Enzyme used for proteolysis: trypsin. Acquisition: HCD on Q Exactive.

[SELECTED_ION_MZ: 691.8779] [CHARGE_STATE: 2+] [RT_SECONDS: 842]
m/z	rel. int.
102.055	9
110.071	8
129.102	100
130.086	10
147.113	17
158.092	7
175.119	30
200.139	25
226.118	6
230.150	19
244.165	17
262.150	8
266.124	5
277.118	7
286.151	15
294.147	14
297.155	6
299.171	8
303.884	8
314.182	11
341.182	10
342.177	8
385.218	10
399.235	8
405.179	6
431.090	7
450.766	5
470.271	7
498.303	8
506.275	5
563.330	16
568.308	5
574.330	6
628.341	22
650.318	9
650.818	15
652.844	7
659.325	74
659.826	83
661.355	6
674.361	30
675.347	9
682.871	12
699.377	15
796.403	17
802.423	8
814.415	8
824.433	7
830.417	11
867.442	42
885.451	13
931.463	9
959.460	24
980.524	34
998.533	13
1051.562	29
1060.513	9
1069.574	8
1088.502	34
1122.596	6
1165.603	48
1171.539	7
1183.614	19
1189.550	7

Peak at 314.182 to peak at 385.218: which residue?
Measured gap 71.036 versus residue mass 71.037: a match to alanine (A).

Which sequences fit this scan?
AKNALAH(+15.99)ALQSSR (90%)

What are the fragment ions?
1165.603 -> y11-H2O+, 867.442 -> y8-H2O+, 980.524 -> y9-H2O+, 175.119 -> y1+, 1051.562 -> y10-H2O+, 200.139 -> b2+, 1183.614 -> y11+, 796.403 -> y7-H2O+, 885.451 -> y8+, 998.533 -> y9+, 682.871 -> prec-H2O++, 314.182 -> b3+, 385.218 -> b4+, 498.303 -> b5+, 110.071 -> H immonium, 814.415 -> y7+, 1069.574 -> y10+, 262.150 -> y2+, 299.171 -> NAL internal, 158.092 -> y1-NH3+, 661.355 -> y6+, 297.155 -> b3-NH3+

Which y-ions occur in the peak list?
y1, y2, y6, y7, y8, y9, y10 and y11.